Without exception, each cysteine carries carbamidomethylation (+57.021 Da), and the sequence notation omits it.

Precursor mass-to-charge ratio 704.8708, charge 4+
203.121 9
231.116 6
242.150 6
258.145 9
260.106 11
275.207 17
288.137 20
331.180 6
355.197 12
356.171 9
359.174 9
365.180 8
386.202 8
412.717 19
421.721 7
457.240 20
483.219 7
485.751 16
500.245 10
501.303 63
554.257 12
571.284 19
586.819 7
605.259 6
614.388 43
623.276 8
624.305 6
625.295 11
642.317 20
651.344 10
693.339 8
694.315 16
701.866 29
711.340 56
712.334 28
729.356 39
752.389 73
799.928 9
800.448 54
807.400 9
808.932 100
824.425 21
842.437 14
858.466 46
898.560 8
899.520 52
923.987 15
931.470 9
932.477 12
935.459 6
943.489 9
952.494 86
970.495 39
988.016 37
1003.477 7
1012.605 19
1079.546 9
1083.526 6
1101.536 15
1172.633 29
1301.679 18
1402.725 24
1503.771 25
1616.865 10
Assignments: 808.93 -> y14++; 952.49 -> y17++; 752.39 -> y13++; 501.30 -> y4; 711.34 -> b8-H2O; 800.45 -> y7; 899.52 -> y8; 858.47 -> y15++; 614.39 -> y5; 970.50 -> b11; 729.36 -> b8; 988.02 -> y18++; 701.87 -> y12++; 1172.63 -> y10; 1503.77 -> y13; 1402.73 -> y12; 824.43 -> b9-H2O; 642.32 -> b7; 288.14 -> internal GMV; 1012.61 -> y9; 571.28 -> b6; 1301.68 -> y11; 275.21 -> y2; 923.99 -> y16++; 1101.54 -> b12; 842.44 -> b9; 554.26 -> b6-NH3; 355.20 -> internal PEK; 260.11 -> internal AGM; 625.30 -> b7-NH3; 1616.87 -> y14; 500.25 -> b5; 651.34 -> y11++; 258.15 -> b3; 943.49 -> y17-H2O++; 799.93 -> y14-H2O++; 359.17 -> internal AGMV; 203.12 -> internal MV-CO; 386.20 -> b4; 586.82 -> y10++; 483.22 -> b5-NH3; 1083.53 -> b12-H2O; 624.31 -> b7-H2O; 242.15 -> y4-H2O++; 231.12 -> internal MV
First choice: SGLQNAASIAGMVLTTECIVADLPEKK
Confidence: 99%
Runners-up: none
Monoisotopic mass: 2815.4460 Da | Intensity explained: 84% | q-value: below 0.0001 | Residues the ladder does not order: S1-L3, A21-D22, P24-E25

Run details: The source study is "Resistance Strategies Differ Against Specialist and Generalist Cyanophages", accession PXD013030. Sample conditions: organism: Synechococcus; treatment: cyanophage infection. Digestion protease: trypsin. MS instrument: Q Exactive | fragmentation: HCD.